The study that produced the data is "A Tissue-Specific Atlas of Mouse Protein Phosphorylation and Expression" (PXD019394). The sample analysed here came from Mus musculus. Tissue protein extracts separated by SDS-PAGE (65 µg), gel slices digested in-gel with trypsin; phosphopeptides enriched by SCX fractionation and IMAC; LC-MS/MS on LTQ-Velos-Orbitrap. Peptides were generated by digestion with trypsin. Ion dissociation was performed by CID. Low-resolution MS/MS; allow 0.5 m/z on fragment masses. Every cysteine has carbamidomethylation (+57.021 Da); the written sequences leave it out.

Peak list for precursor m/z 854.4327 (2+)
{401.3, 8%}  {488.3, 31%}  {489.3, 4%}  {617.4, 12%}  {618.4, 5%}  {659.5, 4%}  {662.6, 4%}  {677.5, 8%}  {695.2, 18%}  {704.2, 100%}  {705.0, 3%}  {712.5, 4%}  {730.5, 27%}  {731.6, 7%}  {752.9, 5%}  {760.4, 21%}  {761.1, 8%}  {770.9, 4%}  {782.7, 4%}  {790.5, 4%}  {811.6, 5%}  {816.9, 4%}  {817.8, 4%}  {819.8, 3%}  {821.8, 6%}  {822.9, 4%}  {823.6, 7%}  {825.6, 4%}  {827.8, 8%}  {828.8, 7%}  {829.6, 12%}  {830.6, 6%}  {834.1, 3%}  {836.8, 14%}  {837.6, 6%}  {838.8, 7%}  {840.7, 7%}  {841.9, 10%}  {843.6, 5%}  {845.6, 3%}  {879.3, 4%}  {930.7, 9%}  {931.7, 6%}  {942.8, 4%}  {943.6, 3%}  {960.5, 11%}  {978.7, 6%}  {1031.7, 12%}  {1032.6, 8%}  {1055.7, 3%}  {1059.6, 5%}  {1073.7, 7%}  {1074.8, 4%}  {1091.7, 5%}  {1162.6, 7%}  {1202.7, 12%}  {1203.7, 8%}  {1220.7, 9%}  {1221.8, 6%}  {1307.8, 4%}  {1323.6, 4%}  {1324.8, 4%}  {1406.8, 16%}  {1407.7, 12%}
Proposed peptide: STLPFMTTVLESPER - 99%
Mods: none; Cleavages seen: 8 of 14; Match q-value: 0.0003; Order not fixed by the main ion series: S1-L3, P4-M6, P13-R15
Fragment annotation:
401.3 → y3+
488.3 → y4+
489.3 → y4+ M+1
617.4 → y5+
618.4 → y5+ M+1
659.5 → b6-H2O+
677.5 → b6+
695.2 → y12-H2O++
704.2 → y12++
712.5 → y6-H2O+
730.5 → y6+
731.6 → y6+ M+1
760.4 → b7-H2O+ or y13++
811.6 → y7-H2O+
829.6 → y7+
830.6 → y7+ M+1
845.6 → precursor-H2O++
930.7 → y8+
931.7 → y8+ M+1
978.7 → b9+
1031.7 → y9+
1032.6 → y9+ M+1
1073.7 → b10-H2O+
1074.8 → b10-H2O+ M+1
1091.7 → b10+
1202.7 → b11-H2O+
1203.7 → b11-H2O+ M+1
1220.7 → b11+
1221.8 → b11+ M+1
1307.8 → b12+
1406.8 → y12+
1407.7 → y12+ M+1